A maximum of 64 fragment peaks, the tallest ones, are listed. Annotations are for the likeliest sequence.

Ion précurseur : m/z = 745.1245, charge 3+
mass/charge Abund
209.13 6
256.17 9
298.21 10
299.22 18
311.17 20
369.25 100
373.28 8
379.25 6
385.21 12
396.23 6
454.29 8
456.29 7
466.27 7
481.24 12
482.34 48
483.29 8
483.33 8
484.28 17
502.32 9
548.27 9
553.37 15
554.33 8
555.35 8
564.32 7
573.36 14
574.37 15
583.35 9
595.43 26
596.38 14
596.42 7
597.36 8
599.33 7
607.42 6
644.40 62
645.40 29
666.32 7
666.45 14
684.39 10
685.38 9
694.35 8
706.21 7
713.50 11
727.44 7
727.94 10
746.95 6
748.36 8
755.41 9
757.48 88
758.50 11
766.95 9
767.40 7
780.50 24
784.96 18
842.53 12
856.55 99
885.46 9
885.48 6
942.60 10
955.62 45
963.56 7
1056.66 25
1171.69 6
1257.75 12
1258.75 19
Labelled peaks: 373.28 -> y3+; 502.32 -> y4+; 573.36 -> y5+; 644.40 -> y6+; 757.48 -> y7+; 379.25 -> y7++; 856.55 -> y8+; 955.62 -> y9+; 1056.66 -> y10+; 1257.75 -> y12+; 727.44 -> y14++; 298.21 -> b3+; 369.25 -> b4+; 482.34 -> b5+; 595.43 -> b6+; 666.45 -> b7+; 780.50 -> b8+; 555.35 -> y5-H2O+; 256.17 -> int. IAA; 311.17 -> int. NPV; 385.21 -> int. IAAE; 396.23 -> int. IANP; 1258.75 -> y12+ isotope
Call: AIIAIIANPVNSTVVIAAEILK (near certain)
PTMs: none
Precursor mass error: +2.7 ppm
Share of listed intensity explained: 63%
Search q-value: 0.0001
Observed mass: 2232.352 Da
Order not shown by the fragments: A1-I3, P9-V10, N11-S12, I20-K22

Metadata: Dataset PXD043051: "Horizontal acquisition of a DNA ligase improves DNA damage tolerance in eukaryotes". This one is from Adineta vaga. Recorded for this sample: material: whole animal soluble protein extract. Proteolysis was carried out with trypsin. Instrument = timsTOF Pro.